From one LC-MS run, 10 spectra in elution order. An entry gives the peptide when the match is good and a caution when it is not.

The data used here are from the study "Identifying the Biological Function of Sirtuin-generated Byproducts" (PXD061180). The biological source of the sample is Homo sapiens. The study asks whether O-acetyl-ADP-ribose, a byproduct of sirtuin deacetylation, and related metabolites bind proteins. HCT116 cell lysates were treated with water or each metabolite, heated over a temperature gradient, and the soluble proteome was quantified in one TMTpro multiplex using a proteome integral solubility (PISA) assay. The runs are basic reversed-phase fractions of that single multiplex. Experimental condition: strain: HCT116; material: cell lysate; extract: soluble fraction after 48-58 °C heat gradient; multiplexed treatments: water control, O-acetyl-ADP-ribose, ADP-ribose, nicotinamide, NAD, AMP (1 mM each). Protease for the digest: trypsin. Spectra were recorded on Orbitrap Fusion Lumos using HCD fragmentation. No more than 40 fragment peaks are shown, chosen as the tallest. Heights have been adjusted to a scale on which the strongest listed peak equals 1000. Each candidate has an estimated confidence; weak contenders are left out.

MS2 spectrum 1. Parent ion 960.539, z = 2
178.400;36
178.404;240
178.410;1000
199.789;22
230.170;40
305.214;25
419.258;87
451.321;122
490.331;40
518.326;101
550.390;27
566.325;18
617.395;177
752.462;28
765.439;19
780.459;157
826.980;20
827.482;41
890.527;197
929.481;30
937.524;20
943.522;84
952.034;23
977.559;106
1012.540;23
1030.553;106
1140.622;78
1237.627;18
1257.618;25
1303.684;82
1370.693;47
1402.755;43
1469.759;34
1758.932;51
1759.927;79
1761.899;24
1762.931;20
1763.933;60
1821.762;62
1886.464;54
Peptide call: (+304.21)-NVVYYSPNEVK(+304.21)
Assignment confidence: almost certain
Close rivals: none in contention
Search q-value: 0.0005
Specificity: one end was not made by the enzyme
Peak annotations:
ion	m/z
intact tag	305.214
b1	419.258
y1	451.321
a2	490.331
b2	518.326
y2	550.390
b3	617.395
a4	752.462
b4	780.459
y5	890.527
b5	943.522
precursor-NH3^2	952.034
y6	977.559
b6-H2O	1012.540
b6	1030.553
y7	1140.622
y8	1303.684
b9	1370.693
y9	1402.755
b10	1469.759

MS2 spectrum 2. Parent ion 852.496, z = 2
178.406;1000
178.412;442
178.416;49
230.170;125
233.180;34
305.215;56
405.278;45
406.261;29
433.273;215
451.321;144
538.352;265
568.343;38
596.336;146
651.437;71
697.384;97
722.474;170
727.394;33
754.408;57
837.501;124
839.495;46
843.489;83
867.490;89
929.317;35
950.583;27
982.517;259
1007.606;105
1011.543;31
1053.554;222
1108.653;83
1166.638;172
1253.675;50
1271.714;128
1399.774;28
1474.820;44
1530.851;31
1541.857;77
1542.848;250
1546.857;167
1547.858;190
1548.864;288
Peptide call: (+304.21)-QYTGIN(+0.98)AISK(+304.21)
Assignment confidence: almost certain
Close rivals: none in contention
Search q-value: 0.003
Peak annotations:
ion	m/z
intact tag	305.215
a1	405.278
b1	433.273
y1	451.321
y2	538.352
a2	568.343
b2	596.336
y3	651.437
b3	697.384
y4	722.474
b4	754.408
y5	837.501
a5	839.495
precursor-H2O^2	843.489
b5	867.490
y6	950.583
b6	982.517
y7	1007.606
b7	1053.554
y8	1108.653
b8	1166.638
b9	1253.675
y9	1271.714

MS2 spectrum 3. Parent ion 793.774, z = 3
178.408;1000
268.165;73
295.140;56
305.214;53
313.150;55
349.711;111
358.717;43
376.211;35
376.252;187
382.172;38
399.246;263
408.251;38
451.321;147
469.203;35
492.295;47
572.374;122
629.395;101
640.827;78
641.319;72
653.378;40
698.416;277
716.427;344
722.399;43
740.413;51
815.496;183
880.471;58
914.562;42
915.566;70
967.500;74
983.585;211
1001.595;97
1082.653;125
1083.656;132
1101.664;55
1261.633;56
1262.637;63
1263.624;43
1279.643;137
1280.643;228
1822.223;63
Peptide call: (+304.21)-APVGSVVSVPSQSS(-18.01)ASSDK(+304.21)
Assignment confidence: more likely than not
Close rivals: (+304.21)-APVGSVVSVPSQSSAS(-18.01)SDK(+304.21) (less likely); (+304.21)-APVGSVVSVPSQS(-18.01)SASSDK(+304.21) (less likely)
Peak annotations, assuming the first:
ion	m/z
internal PSQ-H2O	295.140
intact tag	305.214
internal PSQ	313.150
b1	376.252
y1	451.321
internal PSQSS(-18.01)	469.203
b3	572.374
b4	629.395
y3	653.378
b5-H2O	698.416
b5	716.427
y4-H2O	722.399
y4	740.413
b6	815.496
y6	880.471
b7	914.562
y7	967.500
b8-H2O	983.585
b8	1001.595
b9-H2O	1082.653
b9-H2O+i	1083.656
y10-H2O	1261.633
y10-H2O+i	1262.637
y10	1279.643

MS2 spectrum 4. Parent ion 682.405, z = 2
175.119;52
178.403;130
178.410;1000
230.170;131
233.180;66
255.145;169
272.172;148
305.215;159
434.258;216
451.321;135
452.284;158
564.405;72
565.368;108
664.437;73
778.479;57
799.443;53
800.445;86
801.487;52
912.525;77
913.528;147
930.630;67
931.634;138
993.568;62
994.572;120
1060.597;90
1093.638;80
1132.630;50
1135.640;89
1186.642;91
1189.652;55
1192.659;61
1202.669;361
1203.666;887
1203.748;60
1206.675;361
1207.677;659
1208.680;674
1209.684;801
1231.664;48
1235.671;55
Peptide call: (+304.21)-FIVNTNVPR
Assignment confidence: highly likely
Close rivals: none in contention
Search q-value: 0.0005
Specificity: one end was not made by the enzyme
Peak annotations:
ion	m/z
y1	175.119
y2-NH3	255.145
y2	272.172
intact tag	305.215
b1	452.284
b2	565.368
b3	664.437
b4	778.479
y7	799.443
y8	912.525
b6	993.568

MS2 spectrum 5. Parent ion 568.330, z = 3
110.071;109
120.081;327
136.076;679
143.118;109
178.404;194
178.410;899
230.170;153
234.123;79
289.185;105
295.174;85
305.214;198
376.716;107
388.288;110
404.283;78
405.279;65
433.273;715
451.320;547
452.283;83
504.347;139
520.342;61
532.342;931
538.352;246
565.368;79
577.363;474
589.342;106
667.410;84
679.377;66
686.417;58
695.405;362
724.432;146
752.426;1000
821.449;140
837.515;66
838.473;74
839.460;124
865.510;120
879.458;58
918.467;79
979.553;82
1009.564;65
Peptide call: (+304.21)-QVYGLNFGS(-18.01)K(+304.21)
Assignment confidence: more likely than not
Close rivals: none in contention
Peak annotations:
ion	m/z
immonium F	120.081
immonium Y	136.076
y3^2	289.185
intact tag	305.214
a1	405.279
b1	433.273
y1	451.320
a2	504.347
y2	520.342
b2	532.342
y3	577.363
a3	667.410
b3	695.405
y4	724.432
b4	752.426
y5-NH3	821.449
a5	837.515
y5	838.473
b5	865.510
b6	979.553

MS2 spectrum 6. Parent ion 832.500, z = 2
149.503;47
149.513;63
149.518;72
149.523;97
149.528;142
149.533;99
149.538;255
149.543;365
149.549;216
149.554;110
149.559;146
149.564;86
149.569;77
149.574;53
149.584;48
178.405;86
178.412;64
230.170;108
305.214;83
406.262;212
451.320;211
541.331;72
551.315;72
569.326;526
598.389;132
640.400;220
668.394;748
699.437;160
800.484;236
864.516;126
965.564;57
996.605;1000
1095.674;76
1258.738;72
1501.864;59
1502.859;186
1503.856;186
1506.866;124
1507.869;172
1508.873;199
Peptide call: (+304.21)-TYVPVTTFK(+304.21)
Assignment confidence: almost certain
Close rivals: none in contention
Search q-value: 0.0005
Specificity: one end was not made by the enzyme
Peak annotations:
ion	m/z
intact tag	305.214
b1	406.262
y1	451.320
a2	541.331
b2-H2O	551.315
b2	569.326
y2	598.389
a3	640.400
b3	668.394
y3	699.437
y4	800.484
b5	864.516
b6	965.564
y6	996.605
y7	1095.674
y8	1258.738

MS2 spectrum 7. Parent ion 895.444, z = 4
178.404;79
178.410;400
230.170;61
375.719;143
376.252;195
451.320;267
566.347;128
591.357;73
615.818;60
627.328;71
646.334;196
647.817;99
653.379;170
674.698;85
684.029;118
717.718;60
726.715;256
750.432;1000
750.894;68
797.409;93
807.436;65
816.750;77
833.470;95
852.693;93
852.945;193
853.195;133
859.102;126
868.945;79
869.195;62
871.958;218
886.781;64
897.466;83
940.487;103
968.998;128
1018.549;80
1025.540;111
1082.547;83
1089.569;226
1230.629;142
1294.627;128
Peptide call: not identified

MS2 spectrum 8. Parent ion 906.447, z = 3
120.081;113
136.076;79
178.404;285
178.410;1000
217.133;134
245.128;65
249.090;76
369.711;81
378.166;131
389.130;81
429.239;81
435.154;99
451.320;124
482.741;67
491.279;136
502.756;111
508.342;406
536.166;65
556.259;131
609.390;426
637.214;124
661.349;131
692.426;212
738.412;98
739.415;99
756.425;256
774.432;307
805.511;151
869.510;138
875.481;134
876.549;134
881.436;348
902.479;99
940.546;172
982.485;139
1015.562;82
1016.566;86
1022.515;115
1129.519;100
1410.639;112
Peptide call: (+304.21)-ADC(+57.02)TITM(+31.99)ADSDFLALM(+15.99)TGK(+304.21)
Assignment confidence: about even
Close rivals: none in contention
Peak annotations:
ion	m/z
immonium F	120.081
y4-H2O^2	369.711
internal ADSD	389.130
y1	451.320
b2	491.279
y2	508.342
y3	609.390
y4-CH4SO	692.426
y4-H2O	738.412
y4	756.425
y5-CH4SO	805.511
y5	869.510
y6-CH4SO	876.549
y6	940.546
b7	1129.519

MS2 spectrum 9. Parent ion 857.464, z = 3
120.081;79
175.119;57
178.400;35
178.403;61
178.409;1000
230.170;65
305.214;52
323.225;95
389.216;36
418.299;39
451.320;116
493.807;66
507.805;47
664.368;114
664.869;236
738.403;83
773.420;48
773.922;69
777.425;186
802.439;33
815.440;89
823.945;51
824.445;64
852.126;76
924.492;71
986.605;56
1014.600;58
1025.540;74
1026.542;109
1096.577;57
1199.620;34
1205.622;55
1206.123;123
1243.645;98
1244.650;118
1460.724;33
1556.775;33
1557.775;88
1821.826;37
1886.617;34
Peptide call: (+304.21)-QRPGATVPTDFATFPSSAFLR
Assignment confidence: highly likely
Close rivals: none in contention
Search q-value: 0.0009
Specificity: one end was not made by the enzyme
Peak annotations:
ion	m/z
immonium F	120.081
y1	175.119
intact tag	305.214
y7^2	389.216
b7^2	507.805
b10^2	664.368
b12^2	773.420
b12^2+i	773.922
y7	777.425
b13^2	823.945
b13^2+i	824.445
y8	924.492
a7	986.605
b7	1014.600
y9	1025.540
y10	1096.577
y11	1243.645
y11+i	1244.650
y14	1556.775

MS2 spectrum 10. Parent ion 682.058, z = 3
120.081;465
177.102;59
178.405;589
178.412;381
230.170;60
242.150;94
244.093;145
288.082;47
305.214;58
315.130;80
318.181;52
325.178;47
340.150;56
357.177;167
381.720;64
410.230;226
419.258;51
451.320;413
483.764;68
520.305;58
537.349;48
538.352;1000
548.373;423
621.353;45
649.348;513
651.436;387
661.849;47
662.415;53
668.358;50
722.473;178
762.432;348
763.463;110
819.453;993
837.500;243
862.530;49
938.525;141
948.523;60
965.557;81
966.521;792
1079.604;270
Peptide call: (+304.21)-NTEIGFLQDALSK(+304.21)
Assignment confidence: almost certain
Close rivals: none in contention
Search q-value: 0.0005
Peak annotations:
ion	m/z
immonium F	120.081
internal LQ	242.150
internal QD	244.093
intact tag	305.214
internal QDA	315.130
internal IGF	318.181
internal LQD	357.177
b1	419.258
y1	451.320
b2	520.305
y2	538.352
a3	621.353
b3	649.348
y3	651.436
y4	722.473
b4	762.432
b5	819.453
y5	837.500
a6	938.525
y6	965.557
b6	966.521
b7	1079.604